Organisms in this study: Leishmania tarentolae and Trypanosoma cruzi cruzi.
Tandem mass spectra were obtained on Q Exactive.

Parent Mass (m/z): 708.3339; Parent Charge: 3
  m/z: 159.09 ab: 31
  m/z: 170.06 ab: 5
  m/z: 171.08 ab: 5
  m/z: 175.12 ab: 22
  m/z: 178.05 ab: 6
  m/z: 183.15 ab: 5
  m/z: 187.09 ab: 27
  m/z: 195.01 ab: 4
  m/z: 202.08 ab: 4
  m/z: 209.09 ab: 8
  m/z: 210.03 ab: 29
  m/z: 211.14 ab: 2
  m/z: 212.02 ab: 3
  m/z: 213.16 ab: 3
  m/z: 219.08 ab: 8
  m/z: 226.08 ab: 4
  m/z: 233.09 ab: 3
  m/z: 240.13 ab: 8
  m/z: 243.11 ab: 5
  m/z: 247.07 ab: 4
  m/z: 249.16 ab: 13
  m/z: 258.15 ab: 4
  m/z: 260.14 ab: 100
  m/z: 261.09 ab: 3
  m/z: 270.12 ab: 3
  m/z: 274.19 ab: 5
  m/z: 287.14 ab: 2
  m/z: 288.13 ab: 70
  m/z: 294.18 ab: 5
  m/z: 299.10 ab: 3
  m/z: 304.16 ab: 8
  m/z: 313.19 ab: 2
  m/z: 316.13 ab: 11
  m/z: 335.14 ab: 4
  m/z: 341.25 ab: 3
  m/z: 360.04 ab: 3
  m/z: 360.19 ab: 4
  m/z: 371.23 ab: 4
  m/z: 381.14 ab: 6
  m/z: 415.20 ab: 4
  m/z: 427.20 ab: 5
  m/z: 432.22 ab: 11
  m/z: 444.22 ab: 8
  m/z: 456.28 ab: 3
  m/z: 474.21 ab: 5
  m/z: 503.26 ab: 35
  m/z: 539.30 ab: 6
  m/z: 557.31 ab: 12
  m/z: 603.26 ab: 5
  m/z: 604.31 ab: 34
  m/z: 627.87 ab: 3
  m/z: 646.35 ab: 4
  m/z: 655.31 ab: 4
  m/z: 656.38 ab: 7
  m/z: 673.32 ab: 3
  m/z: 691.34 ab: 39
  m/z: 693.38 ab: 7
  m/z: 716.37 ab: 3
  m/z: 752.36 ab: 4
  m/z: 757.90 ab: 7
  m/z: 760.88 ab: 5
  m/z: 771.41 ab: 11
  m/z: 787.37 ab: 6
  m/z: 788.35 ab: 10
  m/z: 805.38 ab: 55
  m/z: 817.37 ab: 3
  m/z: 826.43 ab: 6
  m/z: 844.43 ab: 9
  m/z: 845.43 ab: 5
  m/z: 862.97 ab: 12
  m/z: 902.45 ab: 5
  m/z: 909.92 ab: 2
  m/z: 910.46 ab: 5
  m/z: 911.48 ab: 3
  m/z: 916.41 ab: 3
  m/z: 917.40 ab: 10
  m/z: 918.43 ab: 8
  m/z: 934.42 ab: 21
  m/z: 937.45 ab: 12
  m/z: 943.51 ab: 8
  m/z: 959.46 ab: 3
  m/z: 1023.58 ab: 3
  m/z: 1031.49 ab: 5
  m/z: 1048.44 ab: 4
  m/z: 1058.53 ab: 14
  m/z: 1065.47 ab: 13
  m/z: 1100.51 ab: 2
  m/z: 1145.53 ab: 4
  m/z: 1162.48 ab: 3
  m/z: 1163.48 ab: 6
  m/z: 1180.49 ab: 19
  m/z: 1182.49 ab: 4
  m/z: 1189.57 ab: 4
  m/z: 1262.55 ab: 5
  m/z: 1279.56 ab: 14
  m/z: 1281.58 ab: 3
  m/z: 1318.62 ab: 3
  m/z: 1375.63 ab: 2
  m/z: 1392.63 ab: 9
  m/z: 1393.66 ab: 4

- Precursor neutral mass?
  By the relation M = (m/z − 1.00728) × 3, M is 2121.980 Da.

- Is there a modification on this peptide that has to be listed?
  Yes. The peptide carries the following: oxidation on M9.

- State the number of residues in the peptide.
  It contains 17 residues.

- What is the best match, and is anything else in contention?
  TWWEKLVDM[Oxidation]ENATAQER (almost certain, 99%)

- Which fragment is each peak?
  imm. W = 159.09 | y1 = 175.12 | LV internal = 213.16 | EK-H2O internal = 240.13 | EK internal = 258.15 | a2 = 260.14 | b2-H2O = 270.12 | y2-NH3 = 287.14 | b2 = 288.13 | y2 = 304.16 | WE internal = 316.13 | KLV internal = 341.25 | EKL internal = 371.23 | y3-NH3 = 415.20 | y3 = 432.22 | WEK internal = 444.22 | KLVD internal = 456.28 | b3 = 474.21 | y4 = 503.26 | WEKL internal = 557.31 | b4 = 603.26 | y5 = 604.31 | y13-NH3++ = 752.36 | y13++ = 760.88 | b6-H2O = 826.43 | b6 = 844.43 | b6 isotope = 845.43 | y15-NH3++ = 909.92 | y8 = 918.43 | b7 = 943.51 | y9-NH3 = 1048.44 | b8 = 1058.53 | y9 = 1065.47 | y10-H2O = 1162.48 | y10-NH3 = 1163.48 | y10 = 1180.49 | y11-NH3 = 1262.55 | y11 = 1279.56 | y12-NH3 = 1375.63 | y12 = 1392.63 | y12 isotope = 1393.66

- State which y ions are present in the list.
  y1, y2, y3, y4, y5, y8, y9, y10, y11, y12 and y13.

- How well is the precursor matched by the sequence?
  From the calculated m/z, 708.3336, an error of +0.4 ppm follows.

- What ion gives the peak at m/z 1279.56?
  For m/z 1279.56, the assignment is y11: the last 11 residues (VDMENATAQER), charge 1+.

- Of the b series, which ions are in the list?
  b2, b3, b4, b6, b7 and b8.